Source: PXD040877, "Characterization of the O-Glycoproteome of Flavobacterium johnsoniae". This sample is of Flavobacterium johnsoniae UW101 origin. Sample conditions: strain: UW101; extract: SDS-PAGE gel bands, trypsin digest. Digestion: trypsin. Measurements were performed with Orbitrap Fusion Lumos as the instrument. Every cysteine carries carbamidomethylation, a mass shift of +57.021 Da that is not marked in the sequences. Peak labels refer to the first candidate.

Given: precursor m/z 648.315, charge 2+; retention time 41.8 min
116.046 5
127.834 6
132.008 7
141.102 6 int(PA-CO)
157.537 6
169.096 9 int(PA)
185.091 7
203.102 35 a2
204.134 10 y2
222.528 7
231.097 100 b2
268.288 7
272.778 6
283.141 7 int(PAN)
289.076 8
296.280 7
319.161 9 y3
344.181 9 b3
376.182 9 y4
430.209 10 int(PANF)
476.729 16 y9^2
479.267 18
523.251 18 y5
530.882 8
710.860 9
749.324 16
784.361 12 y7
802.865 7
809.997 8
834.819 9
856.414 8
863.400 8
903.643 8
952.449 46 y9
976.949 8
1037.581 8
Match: TELPANFFGN[Deamidated]GK
Confidence: 98%
Elemental formula: C59H86N14O19 | Explained intensity: 62% | Residues whose order the peaks leave open: T1-E2, P4-A5, N6-F7, G11-K12